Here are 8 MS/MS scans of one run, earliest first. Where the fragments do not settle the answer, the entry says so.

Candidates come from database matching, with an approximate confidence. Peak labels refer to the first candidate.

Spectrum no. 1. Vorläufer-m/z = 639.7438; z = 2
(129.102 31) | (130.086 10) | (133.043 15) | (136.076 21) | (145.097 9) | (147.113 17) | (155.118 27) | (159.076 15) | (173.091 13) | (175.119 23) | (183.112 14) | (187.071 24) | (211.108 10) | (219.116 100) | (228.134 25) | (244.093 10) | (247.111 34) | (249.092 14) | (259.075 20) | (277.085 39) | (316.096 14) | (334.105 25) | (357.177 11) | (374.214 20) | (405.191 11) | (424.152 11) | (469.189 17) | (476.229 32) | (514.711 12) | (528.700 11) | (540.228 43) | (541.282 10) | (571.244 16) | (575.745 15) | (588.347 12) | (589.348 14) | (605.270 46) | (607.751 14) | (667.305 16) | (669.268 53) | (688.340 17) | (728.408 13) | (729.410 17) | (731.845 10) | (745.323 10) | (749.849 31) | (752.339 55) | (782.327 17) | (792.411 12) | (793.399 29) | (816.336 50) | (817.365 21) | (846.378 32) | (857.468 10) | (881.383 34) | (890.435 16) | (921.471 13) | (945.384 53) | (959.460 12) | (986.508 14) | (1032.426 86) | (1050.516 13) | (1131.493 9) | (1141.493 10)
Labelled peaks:
  175.119 y1 +R
  469.189 y3 +MM[Dioxidation]
  540.228 y4 +A
  669.268 y5 +E
  816.336 y6 +F
  945.384 y7 +E
  187.071 b2 +GE
  334.105 b3 +M[Oxidation]
  316.096 b3-H2O
  159.076 a2
  424.152 internal M[Oxidation]EF
Suggested sequence: GEM[Oxidation]EFEAMM[Dioxidation]R
Conf.: tentative
Next best: GEM[Oxidation]EFEAM[Dioxidation]MR, doubtful

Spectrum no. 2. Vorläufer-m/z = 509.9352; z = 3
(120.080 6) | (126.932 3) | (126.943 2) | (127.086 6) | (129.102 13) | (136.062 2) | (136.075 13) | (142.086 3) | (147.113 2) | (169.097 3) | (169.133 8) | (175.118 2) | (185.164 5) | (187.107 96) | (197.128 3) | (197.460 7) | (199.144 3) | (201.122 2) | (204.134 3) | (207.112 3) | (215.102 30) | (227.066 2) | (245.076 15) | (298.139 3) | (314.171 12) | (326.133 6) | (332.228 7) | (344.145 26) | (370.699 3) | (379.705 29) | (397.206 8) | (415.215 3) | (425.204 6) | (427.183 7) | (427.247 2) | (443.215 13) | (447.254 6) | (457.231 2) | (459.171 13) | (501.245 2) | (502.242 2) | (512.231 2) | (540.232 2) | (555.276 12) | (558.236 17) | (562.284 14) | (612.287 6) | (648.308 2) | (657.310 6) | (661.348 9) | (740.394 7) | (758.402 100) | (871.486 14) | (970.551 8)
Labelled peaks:
  147.113 y1 +K
  204.134 y2 +G
  332.228 y3 +K
  447.254 y4 +D
  562.284 y5 +D
  661.348 y6 +V
  758.402 y7 +P
  379.705 y7²⁺
  871.486 y8 +I
  970.551 y9 +V
  215.102 b2 +DV
  344.145 b3 +E
  459.171 b4 +D
  558.236 b5 +V
  657.310 b6 +V
  129.102 y1-H2O
  740.394 y7-H2O
  370.699 y7-H2O²⁺
  427.247 y8-H2O²⁺
  326.133 b3-H2O
  540.232 b5-H2O
  187.107 a2
  169.133 internal PV-CO
  197.128 internal PV
  199.144 internal VV
  227.066 internal ED-H2O
  245.076 internal ED
  314.171 internal DVV
  427.183 internal PVDD
  443.215 internal VEDV
  555.276 internal PVDDK
Suggested sequence: DVEDVVIPVDDKGK
Conf.: confident
PTMs: none
Calculated monoisotopic mass: 1526.7828 Da
Bonds covered: 12 of 13
Peptide ends: one end was not made by the enzyme
Order not fixed by the main ion series: D1-V2

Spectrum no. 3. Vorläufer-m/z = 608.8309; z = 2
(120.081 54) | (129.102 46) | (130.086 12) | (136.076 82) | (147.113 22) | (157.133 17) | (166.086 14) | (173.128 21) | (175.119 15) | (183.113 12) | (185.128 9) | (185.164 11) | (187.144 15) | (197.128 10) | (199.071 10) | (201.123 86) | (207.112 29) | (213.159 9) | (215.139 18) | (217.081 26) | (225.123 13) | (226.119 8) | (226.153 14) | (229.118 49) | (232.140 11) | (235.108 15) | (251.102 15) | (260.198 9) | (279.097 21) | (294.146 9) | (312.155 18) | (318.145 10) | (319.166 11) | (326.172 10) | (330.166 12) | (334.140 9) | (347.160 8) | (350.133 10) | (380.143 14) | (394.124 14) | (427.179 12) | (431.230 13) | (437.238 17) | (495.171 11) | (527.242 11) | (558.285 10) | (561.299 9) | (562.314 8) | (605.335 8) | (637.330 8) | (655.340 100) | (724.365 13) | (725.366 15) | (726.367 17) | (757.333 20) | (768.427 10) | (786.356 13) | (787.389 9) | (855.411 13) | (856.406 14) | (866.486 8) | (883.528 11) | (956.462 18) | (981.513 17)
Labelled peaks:
  147.113 y1 +K
  558.285 y5
  655.340 y6 +P
  768.427 y7 +L
  201.123 b2 +IS
  129.102 y1-H2O
  130.086 y1-NH3
  637.330 y6-H2O
  319.166 y6-H2O²⁺
  183.113 b2-H2O
  431.230 b4-H2O
  173.128 a2
  120.081 imm. F
Suggested sequence: ISFTLPPGQEK
Conf.: confident
PTMs: none
Calculated monoisotopic mass: 1215.6499 Da
Bonds covered: 5 of 10
From protein: Transmembrane emp24 domain-containing protein 10 (TMED10, A0A2B4RA29)
Peptide ends: one end was not made by the enzyme
Order not fixed by the main ion series: I1-S2, F3-T4, P7-E10

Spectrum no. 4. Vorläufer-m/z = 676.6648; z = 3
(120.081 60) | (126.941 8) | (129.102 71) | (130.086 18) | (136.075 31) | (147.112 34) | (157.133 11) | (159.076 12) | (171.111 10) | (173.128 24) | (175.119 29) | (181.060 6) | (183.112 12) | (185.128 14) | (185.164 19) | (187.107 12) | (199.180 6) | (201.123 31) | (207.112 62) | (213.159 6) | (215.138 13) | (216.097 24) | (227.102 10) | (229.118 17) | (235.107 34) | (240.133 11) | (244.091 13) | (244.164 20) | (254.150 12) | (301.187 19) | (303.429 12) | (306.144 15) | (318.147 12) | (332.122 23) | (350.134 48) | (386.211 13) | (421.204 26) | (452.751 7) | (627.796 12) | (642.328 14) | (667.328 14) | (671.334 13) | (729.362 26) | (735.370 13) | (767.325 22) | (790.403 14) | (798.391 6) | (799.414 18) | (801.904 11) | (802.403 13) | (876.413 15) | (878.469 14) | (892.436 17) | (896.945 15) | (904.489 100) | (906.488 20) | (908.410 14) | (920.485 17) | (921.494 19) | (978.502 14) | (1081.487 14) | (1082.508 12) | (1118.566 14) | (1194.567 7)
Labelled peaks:
  175.119 y1 +R
  767.325 y6
  1081.487 y9 +NSI
  1194.567 y10 +I
  896.945 y16²⁺
  235.107 b2 +SF
  306.144 b3 +A
  318.147 y5-NH3²⁺
  207.112 a2
  120.081 imm. F
  136.075 imm. Y
Suggested sequence: SFAAQAEKINSIDEYANR selected as M+1
Conf.: leaning

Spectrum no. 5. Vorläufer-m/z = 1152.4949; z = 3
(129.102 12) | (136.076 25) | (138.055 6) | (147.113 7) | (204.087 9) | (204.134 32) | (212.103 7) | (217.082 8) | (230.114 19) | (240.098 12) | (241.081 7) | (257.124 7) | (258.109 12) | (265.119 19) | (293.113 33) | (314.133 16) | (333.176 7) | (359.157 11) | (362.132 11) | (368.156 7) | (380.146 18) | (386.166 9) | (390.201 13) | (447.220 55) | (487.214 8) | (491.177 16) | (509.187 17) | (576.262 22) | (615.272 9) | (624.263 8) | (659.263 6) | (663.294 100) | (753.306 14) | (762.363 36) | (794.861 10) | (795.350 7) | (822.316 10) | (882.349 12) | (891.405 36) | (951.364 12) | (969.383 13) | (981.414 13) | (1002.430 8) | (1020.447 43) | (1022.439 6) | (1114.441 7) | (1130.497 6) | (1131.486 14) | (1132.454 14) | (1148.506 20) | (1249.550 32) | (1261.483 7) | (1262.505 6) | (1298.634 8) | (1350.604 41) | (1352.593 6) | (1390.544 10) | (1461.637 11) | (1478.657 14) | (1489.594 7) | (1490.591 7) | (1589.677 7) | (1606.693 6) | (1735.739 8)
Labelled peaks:
  147.113 y1 +K
  204.134 y2 +G
  333.176 y3 +E
  390.201 y4 +G
  447.220 y5 +G
  576.262 y6 +E
  663.294 y7 +S
  762.363 y8 +V
  891.405 y9 +E
  1020.447 y10 +E
  1148.506 y11 +Q
  1249.550 y12 +T
  1350.604 y13 +T
  1478.657 y14 +Q
  293.113 b2 +YE
  380.146 b3 +S
  509.187 b4 +E
  822.316 b7 +PTD
  969.383 b8 +F
  1132.454 b9 +Y
  1261.483 b10 +E
  1390.544 b11 +E
  1489.594 b12 +V
  129.102 y1-H2O
  1002.430 y10-H2O
  1130.497 y11-H2O
  1131.486 y11-NH3
  1461.637 y14-NH3
  1589.677 y15-NH3
  794.861 y15-H2O²⁺
  795.350 y15-NH3²⁺
  362.132 b3-H2O
  491.177 b4-H2O
  951.364 b8-H2O
  1114.441 b9-H2O
  265.119 a2
  212.103 internal TQ-H2O
  217.082 internal ES
  230.114 internal TQ
  240.098 internal QE-H2O
  257.124 internal QQ
  258.109 internal QE
  314.133 internal SEP
  359.157 internal TQE
  368.156 internal QEQ-H2O
  386.166 internal QEQ
  487.214 internal TQEQ
  624.263 internal PTDFY
  753.306 internal PTDFYE
  136.076 imm. Y
  1490.591 b12 13C
Suggested sequence: YESEPTDFYEEVTQEQQTTQEEVSEGGEGK selected as M+2
Conf.: confident
PTMs: none
Calculated monoisotopic mass: 3452.4539 Da
Bonds covered: 23 of 29
Order not fixed by the main ion series: Y1-E2, P5-D7, T13-Q16

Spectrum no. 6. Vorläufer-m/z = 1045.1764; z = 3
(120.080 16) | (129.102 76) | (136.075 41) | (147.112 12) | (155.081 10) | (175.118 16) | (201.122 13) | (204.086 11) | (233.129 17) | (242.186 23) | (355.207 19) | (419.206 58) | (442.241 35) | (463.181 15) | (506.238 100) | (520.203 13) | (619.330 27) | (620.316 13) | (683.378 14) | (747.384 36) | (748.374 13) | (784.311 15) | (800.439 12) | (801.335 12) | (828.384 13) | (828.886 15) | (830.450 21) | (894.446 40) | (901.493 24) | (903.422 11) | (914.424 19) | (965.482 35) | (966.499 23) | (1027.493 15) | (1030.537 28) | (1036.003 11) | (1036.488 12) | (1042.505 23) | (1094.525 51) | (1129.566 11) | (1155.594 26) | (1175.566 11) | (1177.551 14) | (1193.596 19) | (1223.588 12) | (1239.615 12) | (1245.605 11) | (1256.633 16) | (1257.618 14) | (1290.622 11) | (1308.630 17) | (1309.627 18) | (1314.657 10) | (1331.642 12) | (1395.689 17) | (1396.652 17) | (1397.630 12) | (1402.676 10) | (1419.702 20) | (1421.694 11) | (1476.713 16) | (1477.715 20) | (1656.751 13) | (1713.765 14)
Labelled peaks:
  175.118 y1 +R
  419.206 y3 +PM[Oxidation]
  506.238 y4 +S
  619.330 y5 +I
  747.384 y6 +Q
  894.446 y7 +F
  965.482 y8 +A
  1094.525 y9 +E
  1193.596 y10 +V
  1308.630 y11 +D
  828.384 y14²⁺ +PYS
  242.186 b2 +LK
  1042.505 b10
  1155.594 b11 +I
  1256.633 b12 +T
  1419.702 b13 +Y
  1476.713 b14 +G
  355.207 y3-CH4SO
  442.241 y4-CH4SO
  683.378 y6-CH4SO
  830.450 y7-CH4SO
  1175.566 y10-H2O
  1290.622 y11-H2O
  1036.488 y18-H2O²⁺
  1239.615 b12-NH3
  620.316 b12-NH3²⁺
  1402.676 b13-NH3
  903.422 b17-H2O²⁺
  1396.652 b26-H2O²⁺
  155.081 internal GP
  201.122 internal IS
  463.181 internal PYSD
  120.080 imm. F
  136.075 imm. Y
  828.886 y14²⁺ 13C
  1309.627 y11 13C
  1477.715 b14 13C
Suggested sequence: LKPTSQSDNAITYGPYSDVEAFQISPM[Oxidation]R selected as M+2
Conf.: fairly confident
PTMs: oxidation on M27
Calculated monoisotopic mass: 3130.4917 Da
Bonds covered: 16 of 27
Order not fixed by the main ion series: L1-K2, P3-A10, P15-S17, P26-M27

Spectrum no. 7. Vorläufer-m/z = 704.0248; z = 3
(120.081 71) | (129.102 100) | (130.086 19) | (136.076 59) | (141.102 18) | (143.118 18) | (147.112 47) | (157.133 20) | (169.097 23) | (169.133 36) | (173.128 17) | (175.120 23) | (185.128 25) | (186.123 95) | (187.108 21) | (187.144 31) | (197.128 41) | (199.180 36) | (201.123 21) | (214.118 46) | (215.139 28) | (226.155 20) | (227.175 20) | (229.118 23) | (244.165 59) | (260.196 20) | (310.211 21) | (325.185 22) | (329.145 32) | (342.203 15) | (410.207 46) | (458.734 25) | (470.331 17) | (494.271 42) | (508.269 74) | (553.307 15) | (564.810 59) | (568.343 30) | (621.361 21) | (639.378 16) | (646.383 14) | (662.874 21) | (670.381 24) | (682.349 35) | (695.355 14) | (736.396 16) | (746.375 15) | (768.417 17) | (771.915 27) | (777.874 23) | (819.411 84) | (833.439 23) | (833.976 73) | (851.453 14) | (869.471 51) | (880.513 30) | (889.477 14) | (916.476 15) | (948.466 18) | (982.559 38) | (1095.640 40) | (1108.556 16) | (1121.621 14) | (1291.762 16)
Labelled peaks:
  147.112 y1 +K
  260.196 y2 +L
  187.144 y3²⁺ +I
  470.331 y4 +P
  851.453 y7 +HDE
  1108.556 y9 +QE
  777.874 y13²⁺
  948.466 y16²⁺ +DLL
  214.118 b2 +NV
  329.145 b3 +D
  129.102 y1-H2O
  130.086 y1-NH3
  833.439 y7-H2O
  916.476 y16-CH4SO²⁺
  186.123 a2
  682.349 precursor-CH4SO³⁺
Suggested sequence: NVDLLADM[Oxidation]IQEHDEPILK selected as M+1
Conf.: confident
PTMs: oxidation on M8
Calculated monoisotopic mass: 2108.0460 Da
Bonds covered: 9 of 17
From protein: Nucleosome assembly protein 1-like 1 (NAP1L1, A0A2B4S757)
Order not fixed by the main ion series: N1-V2, A6-I9, Q10-E11, H12-E14

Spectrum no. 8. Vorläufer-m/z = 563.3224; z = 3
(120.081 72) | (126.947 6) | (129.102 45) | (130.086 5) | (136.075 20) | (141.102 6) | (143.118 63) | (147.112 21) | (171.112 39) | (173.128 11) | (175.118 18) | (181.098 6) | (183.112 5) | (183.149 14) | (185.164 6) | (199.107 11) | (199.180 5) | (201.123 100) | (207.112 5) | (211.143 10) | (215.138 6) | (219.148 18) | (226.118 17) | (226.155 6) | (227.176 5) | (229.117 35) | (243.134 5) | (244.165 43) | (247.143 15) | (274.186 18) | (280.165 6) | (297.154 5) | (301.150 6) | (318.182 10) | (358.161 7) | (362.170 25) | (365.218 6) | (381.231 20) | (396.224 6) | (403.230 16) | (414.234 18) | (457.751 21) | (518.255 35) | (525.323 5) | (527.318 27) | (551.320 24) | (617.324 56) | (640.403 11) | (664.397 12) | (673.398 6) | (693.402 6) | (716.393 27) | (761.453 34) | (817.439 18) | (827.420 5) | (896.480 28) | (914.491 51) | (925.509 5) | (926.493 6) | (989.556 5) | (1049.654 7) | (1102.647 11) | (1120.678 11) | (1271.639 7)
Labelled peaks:
  147.112 y1 +K
  365.218 y3 +FA
  183.112 y3²⁺
  551.320 y5 +SV
  664.397 y6 +I
  761.453 y7 +P
  381.231 y7²⁺
  301.150 b3 +DGK
  414.234 b4 +L
  527.318 b5 +I
  640.403 b6 +I
  926.493 b9 +N[Deamidated]GN
  129.102 y1-H2O
  130.086 y1-NH3
  201.123 y2-NH3
  396.224 b4-H2O
  199.107 b4-NH3²⁺
  318.182 internal VFA
  120.081 imm. F
Suggested sequence: DGKLIIN[Deamidated]GNPISVFAK selected as M+1
Conf.: leaning
Next best: DGKLIINGN[Deamidated]PISVFAK selected as M+1, doubtful

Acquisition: Proteins were subjected to digestion with trypsin. Peptide fragmentation: HCD.